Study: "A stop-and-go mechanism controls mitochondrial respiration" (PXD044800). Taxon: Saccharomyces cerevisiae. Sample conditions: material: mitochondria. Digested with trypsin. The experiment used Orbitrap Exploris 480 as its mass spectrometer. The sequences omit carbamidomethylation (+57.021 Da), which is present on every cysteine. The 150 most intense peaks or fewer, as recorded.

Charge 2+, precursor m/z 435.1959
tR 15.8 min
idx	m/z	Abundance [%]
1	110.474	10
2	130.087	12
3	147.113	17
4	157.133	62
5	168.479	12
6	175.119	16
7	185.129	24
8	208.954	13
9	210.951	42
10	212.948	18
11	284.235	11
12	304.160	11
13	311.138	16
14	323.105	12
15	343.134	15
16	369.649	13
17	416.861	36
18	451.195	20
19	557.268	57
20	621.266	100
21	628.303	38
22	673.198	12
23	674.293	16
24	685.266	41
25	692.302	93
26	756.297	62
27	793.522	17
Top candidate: IASM[+15.9949]M[+15.9949]ER (99%)
Precursor mass error: -1.2 ppm | Precursor neutral mass: 868.377 Da | Order not fixed by the main ion series: S3-M4
Labelled peaks: 157.133 -> a2 | 175.119 -> y1 | 185.129 -> b2 | 304.160 -> y2 | 311.138 -> y5-CH4SO++ | 343.134 -> y5++ | 369.649 -> y6-H2O++ | 451.195 -> y3 | 621.266 -> y5-CH4SO | 685.266 -> y5 | 692.302 -> y6-CH4SO | 756.297 -> y6